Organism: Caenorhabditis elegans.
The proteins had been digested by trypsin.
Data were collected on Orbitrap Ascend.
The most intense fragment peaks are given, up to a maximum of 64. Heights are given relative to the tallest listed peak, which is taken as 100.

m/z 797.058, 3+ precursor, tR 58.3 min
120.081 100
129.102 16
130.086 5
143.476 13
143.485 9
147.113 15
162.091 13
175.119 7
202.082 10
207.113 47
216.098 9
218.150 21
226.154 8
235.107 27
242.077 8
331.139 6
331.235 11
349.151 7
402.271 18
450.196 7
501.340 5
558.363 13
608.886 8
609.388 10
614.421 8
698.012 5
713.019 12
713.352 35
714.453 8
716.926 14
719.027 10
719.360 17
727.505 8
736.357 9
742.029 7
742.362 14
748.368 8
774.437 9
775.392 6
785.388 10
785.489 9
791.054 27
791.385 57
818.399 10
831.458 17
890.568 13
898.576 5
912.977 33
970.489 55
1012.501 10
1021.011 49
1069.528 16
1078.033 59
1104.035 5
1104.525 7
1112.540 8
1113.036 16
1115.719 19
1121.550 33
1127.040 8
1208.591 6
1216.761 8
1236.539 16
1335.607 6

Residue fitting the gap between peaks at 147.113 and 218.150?
Observed 71.037, residue mass 71.037, matched to alanine (A).

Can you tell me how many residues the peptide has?
Residues: 21.

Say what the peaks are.
120.081 (F immonium); 129.102 (y1-H2O); 130.086 (y1-NH3); 147.113 (y1); 202.082 (internal SN); 207.113 (a2); 216.098 (internal NT); 218.150 (y2); 226.154 (internal PK); 235.107 (b2); 331.139 (b3-H2O); 331.235 (y3); 349.151 (b3); 402.271 (y4); 450.196 (b4); 501.340 (y5); 558.363 (y10²⁺); 608.886 (y11²⁺); 609.388 (y11²⁺ isotope); 614.421 (y6); 714.453 (internal PKYLLV); 716.926 (y13²⁺); 719.027 (y19³⁺); 719.360 (y19³⁺ isotope); 727.505 (y7); 774.437 (y14²⁺); 791.054 (precursor-H2O³⁺); 791.385 (precursor-NH3³⁺); 831.458 (y15²⁺); 890.568 (y8); 912.977 (y16²⁺); 970.489 (y17²⁺); 1012.501 (y18-NH3²⁺); 1021.011 (y18²⁺); 1069.528 (y19-NH3²⁺); 1078.033 (y19²⁺); 1112.540 (y20-H2O²⁺); 1113.036 (y20-H2O²⁺ isotope); 1115.719 (y10); 1121.550 (y20²⁺); 1216.761 (y11)

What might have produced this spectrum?
FSNTDM[+31.9898]NDSETPKYLLVALAK
Conf.: very likely, 90%